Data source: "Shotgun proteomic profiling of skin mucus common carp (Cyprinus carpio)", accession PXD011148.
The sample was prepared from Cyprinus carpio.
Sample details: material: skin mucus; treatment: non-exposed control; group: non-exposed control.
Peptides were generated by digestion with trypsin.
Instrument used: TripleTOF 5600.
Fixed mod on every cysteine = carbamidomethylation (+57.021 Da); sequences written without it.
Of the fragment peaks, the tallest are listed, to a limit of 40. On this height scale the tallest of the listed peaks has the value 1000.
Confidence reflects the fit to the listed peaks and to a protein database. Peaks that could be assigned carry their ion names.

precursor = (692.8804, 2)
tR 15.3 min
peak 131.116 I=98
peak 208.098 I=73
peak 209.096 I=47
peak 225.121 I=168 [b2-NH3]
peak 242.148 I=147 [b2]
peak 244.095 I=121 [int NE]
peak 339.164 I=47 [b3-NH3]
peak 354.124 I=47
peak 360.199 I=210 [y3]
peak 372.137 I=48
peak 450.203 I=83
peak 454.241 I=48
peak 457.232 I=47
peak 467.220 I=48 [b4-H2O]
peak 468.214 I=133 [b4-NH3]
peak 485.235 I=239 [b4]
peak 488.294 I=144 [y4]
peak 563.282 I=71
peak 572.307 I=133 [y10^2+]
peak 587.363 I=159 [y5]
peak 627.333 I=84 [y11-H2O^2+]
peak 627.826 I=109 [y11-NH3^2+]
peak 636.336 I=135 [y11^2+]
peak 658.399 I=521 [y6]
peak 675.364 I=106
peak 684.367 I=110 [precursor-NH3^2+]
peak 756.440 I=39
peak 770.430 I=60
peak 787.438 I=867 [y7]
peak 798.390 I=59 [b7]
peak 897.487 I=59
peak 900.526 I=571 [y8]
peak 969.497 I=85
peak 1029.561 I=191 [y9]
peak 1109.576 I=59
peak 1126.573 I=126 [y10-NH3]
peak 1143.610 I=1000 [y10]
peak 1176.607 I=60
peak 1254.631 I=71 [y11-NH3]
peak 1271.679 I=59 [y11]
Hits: {"LQNEIEAVKGQR": "99%"}
PTMs: none; Formula: C58H101N19O20; Calculated monoisotopic mass: 1383.7470 Da; Error: -0.6 ppm; Matched intensity: 84%; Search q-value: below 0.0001